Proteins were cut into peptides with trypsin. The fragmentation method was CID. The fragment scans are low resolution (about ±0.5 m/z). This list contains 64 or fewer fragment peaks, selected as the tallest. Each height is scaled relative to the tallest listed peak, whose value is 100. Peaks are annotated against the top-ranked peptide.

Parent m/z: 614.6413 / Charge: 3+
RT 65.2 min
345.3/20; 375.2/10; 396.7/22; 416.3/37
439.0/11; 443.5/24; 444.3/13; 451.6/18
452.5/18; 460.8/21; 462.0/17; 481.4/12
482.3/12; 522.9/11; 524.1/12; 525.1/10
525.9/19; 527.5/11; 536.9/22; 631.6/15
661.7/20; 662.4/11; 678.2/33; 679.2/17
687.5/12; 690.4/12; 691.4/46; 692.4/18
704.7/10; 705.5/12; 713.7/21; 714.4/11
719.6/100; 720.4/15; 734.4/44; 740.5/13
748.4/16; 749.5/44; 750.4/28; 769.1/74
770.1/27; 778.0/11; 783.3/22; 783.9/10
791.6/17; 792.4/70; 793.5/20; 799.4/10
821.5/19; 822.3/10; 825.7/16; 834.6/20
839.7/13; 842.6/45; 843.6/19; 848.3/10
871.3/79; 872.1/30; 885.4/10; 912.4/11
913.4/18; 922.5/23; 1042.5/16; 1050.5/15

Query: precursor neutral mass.
Subtract 1.00728 from the m/z and multiply the result by 3: 1840.902 Da.

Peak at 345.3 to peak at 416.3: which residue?
The match is alanine (A): gap 71.0, residue mass 71.0.

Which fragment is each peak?
345.3  y3
416.3  y4
691.4  y6
792.4  y7
460.8  y8(2+)
734.4  b6
821.5  b7
922.5  b8
462.0  b8(2+)
1050.5  b9
525.9  b9(2+)
749.5  b13(2+)
778.0  b14(2+)
834.6  b15(2+)
769.1  b14-18(2+)
692.4  y6+i
793.5  y7+i
822.3  b7+i

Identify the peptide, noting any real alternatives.
KLESFESTQTQM[Oxidation]AGLR
Confidence in the match: 99%
Not ruled out: none